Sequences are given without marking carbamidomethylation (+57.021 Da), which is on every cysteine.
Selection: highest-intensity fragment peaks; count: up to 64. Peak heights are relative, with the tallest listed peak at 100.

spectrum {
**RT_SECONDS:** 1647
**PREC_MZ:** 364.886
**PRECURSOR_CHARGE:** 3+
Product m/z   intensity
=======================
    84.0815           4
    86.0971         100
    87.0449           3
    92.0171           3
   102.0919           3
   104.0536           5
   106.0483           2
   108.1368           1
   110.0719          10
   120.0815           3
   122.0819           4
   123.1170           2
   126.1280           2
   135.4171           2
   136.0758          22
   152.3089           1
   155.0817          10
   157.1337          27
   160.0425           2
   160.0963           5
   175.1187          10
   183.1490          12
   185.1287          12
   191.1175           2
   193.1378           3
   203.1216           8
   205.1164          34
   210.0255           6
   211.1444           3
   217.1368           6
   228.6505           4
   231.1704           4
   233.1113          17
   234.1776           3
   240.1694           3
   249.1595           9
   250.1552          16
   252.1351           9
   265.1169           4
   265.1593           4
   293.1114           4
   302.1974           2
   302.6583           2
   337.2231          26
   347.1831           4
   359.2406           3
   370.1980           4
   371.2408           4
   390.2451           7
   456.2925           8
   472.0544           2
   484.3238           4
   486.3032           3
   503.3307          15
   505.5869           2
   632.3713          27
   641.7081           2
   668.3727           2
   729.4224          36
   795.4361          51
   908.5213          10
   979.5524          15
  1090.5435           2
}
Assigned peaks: [(175.1187, "y1 +R"), (390.2451, "y3 +SK"), (503.3307, "y4 +L"), (632.3713, "y5 +E"), (795.4361, "y6 +Y"), (908.5213, "y7 +L"), (979.5524, "y8 +A"), (185.1287, "b2 +IA"), (486.3032, "y4-NH3"), (157.1337, "a2"), (265.1169, "int. YE-CO"), (293.1114, "int. YE"), (84.0815, "imm. K-NH3"), (86.0971, "imm. L/I"), (136.0758, "imm. Y")]
Putative peptide: IALYELSKR - 99%
PTMs: none; Calculated monoisotopic mass: 1091.6339 Da; Backbone bonds with an ion: 7 of 8; Neutral mass: 1091.636 Da; Residues whose order the peaks leave open: S7-K8

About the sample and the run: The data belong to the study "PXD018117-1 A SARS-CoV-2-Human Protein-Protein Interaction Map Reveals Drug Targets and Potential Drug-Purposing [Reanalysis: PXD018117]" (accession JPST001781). Digestion was done with trypsin. MS instrument: Q Exactive Plus.